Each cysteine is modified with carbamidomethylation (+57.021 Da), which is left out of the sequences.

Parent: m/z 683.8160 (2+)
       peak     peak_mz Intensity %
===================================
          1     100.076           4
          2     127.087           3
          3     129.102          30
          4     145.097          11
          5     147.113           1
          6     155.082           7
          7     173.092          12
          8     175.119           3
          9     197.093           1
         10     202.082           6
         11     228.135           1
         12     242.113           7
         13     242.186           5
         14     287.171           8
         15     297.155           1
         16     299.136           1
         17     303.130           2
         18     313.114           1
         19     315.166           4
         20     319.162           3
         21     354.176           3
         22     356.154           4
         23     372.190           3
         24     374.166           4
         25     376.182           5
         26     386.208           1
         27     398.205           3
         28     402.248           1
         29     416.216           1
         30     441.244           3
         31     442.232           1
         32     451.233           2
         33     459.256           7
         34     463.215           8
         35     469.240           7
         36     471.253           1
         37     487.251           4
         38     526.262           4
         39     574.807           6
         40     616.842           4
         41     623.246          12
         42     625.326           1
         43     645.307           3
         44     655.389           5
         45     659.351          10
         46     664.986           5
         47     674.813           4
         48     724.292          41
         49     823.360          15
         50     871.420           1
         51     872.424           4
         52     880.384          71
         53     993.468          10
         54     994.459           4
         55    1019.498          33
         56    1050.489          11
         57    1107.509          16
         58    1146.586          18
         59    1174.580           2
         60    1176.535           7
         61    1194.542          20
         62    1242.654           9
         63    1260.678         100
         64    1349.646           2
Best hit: ATSGGLGVTCSGGDK
Match confidence: very strong
Could also be: -
Chemical formula: C53H91N17O23S
Precursor mass error: -1.5 ppm
Intensity explained: 57%
Bonds covered: 12 of 14
Precursor neutral mass: 1365.617 Da
Stretches of unproven order: A1-T2, G13-D14
Fragment assignments: y1-18 (129.102), a2 (145.097), y1 (147.113), b2-18 (155.082), b2 (173.092), int(SGG) (202.082), int(GGL) (228.135), b3-18 (242.113), b4-18 (299.136), int(TSGG) (303.130), int(SGGL) (315.166), y3 (319.162), b5-18 (356.154), b5 (374.166), y4 (376.182), a6 (459.256), y5 (463.215), b6-18 (469.240), b6 (487.251), b7-18 (526.262), y6 (623.246), b8-18 (625.326), parent-18^2 (674.813), y7 (724.292), y8 (823.360), y9 (880.384), y10 (993.468), y11 (1050.489), y12 (1107.509), y13-18 (1176.535), y13 (1194.542)

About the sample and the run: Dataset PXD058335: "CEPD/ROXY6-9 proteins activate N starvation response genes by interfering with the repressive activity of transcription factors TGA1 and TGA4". The sample under study is from Arabidopsis thaliana. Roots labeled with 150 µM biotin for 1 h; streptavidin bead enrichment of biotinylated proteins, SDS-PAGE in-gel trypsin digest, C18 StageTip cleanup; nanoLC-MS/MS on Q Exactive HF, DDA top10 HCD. Experimental condition: strain: Col-0; material: root; treatment: biotin 150 µM, 1 h; extract: streptavidin pull-down of biotinylated proteins. The peptides come from proteins digested with trypsin. The data come from Q Exactive HF. Fragment m/z values are singly charged equivalents where a charge could be assigned, and as recorded otherwise.